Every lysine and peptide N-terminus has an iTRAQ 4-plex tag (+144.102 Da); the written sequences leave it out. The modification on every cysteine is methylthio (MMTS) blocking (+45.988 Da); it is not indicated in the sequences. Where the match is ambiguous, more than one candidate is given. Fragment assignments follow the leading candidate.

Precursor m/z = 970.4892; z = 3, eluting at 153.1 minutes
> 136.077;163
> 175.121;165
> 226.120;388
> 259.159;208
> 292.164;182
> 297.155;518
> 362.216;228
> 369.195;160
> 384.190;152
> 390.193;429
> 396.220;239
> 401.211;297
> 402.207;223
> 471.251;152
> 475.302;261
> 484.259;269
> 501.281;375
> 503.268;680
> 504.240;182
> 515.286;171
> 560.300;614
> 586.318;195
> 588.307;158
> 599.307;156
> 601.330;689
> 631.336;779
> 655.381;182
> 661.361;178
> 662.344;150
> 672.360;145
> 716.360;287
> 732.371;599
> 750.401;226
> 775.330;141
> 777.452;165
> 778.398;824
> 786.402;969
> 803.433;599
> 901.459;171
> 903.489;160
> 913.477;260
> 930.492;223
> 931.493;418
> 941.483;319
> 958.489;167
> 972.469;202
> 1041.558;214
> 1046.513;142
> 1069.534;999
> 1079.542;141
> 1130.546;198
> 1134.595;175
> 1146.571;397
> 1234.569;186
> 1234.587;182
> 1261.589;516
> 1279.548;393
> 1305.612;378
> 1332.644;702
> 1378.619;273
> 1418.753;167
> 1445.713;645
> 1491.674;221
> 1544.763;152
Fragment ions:
- y1, 175.121
- y3, 401.211
- y5, 601.330
- y6, 716.360
- y8, 930.492
- y10, 1146.571
- y11, 1261.589
- y12, 1332.644
- y13, 1445.713
- y14, 1544.763
- b2, 390.193
- b3, 503.268
- b4, 560.300
- b5, 631.336
- b6, 778.398
- b7, 941.483
- b8, 1069.534
- y3-17, 384.190
- y5-18^2+, 292.164
- y8-17, 913.477
- int(QP), 226.120
- int(PQA), 297.155
- Imm-Y, 136.077
Putative peptide: NMIGAFYQPQAVIADTDTLDSLPER
How sure: almost certain
Error: +2.0 ppm
Neutral mass: 2908.446 Da
Residues whose order the peaks leave open: N1-M2, P9-A11, T16-D17, T18-L19, S21-L22, P23-E24

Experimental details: The sample is from Acidithiobacillus ferrooxidans ATCC 53993. Conditions of this sample: strain: ATCC 53993; material: cells; itraq mix: control (114), adapted to 100 mM CdSO4 (115), 60 min shock in 75 mM CdSO4 (116). Digestion enzyme: trypsin. The data come from TripleTOF 5600.